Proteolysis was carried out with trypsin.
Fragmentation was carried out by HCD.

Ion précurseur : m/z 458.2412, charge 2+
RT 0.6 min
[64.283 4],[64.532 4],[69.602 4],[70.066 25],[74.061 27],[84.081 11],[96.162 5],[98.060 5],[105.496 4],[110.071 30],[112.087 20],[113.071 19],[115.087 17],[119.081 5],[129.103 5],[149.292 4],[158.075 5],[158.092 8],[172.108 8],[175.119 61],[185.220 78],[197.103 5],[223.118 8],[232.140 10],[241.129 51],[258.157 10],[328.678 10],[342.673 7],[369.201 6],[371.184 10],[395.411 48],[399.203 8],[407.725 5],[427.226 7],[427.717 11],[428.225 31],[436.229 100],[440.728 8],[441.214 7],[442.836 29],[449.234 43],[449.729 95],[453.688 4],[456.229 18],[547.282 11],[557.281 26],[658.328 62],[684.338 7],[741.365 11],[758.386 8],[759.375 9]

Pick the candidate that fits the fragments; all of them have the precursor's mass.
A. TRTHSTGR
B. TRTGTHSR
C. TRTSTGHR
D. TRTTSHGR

D, peptide TRTTSHGR.

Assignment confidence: 99%
Assignments: 74.061: a(1) | 110.071: imm. H | 112.087: imm. R-NH3 | 158.092: y(1)-NH3 | 175.119: y(1) | 232.140: y(2) | 241.129: b(2)-NH3 | 258.157: b(2) | 342.673: b(6)^2 | 369.201: y(3) | 371.184: b(7)^2 | 399.203: y(7)-NH3^2 | 407.725: y(7)^2 | 449.234: p-H2O^2 | 449.729: p-NH3^2 | 456.229: y(4) | 547.282: b(5) | 557.281: y(5) | 658.328: y(6) | 684.338: b(6) | 741.365: b(7)